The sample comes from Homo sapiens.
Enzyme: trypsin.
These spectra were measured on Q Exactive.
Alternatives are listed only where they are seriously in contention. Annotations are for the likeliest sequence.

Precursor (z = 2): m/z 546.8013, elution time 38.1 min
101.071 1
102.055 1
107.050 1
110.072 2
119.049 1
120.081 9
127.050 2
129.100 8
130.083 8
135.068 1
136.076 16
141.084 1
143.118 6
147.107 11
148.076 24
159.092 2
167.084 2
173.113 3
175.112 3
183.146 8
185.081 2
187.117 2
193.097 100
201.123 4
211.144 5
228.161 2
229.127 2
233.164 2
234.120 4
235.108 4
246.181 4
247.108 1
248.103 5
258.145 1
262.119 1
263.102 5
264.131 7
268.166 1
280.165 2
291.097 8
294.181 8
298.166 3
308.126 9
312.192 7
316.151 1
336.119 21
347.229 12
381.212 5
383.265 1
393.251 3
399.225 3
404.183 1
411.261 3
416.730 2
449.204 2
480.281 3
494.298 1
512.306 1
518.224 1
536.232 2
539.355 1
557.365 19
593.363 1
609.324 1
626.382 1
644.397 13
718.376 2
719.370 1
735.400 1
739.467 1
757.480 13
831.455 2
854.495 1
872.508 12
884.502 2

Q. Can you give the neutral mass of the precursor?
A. The value is 1091.588 Da, the product of (m/z − 1.00728) and 2.

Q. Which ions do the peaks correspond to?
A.
246.181	y2
347.229	y3
557.365	y5
644.397	y6
757.480	y7
872.508	y8
336.119	b2
449.204	b3
536.232	b4
539.355	y5-H2O
626.382	y6-H2O
739.467	y7-H2O
854.495	y8-H2O
518.224	b4-H2O
193.097	a1
308.126	a2
201.123	int. LS
211.144	int. PI
294.181	int. PIT-H2O
312.192	int. PIT
316.151	int. DLS
399.225	int. SPIT
411.261	int. LSPI
136.076	imm(Y)

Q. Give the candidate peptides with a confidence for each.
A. (+57.02)-YDLSPITVK [high, 85%]

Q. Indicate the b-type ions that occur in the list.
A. b2, b3 and b4.

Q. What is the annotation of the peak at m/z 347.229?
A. m/z: 347.229 | Ion: y3 | Description: the last 3 residues (TVK), charge 1+